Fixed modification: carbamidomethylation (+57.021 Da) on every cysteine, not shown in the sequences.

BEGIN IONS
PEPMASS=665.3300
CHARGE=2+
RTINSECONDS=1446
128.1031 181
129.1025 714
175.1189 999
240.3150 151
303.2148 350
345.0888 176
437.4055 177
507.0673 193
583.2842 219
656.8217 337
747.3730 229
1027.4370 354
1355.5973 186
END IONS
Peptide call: VPRDDWEEKR [strong, 90%]
Mods: none
Calculated monoisotopic mass: 1328.6473 Da
Error: -1.4 ppm
Share of listed intensity explained: 58%
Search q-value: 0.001
Measured neutral mass: 1328.645 Da
Peak labels: y1 175.1189; y2 303.2148; b5 583.2842; prec-NH3 2+ 656.8217; y5 747.3730; b8 1027.4370

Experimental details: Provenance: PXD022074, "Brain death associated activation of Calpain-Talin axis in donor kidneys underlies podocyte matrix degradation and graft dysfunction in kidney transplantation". The sample under study is from Homo sapiens. Recorded for this sample: run type: fraction series; material: kidney cortex biopsy, pooled; fraction: gel slice 07. Cleavage enzyme: trypsin. Analysis was carried out on Q Exactive HF.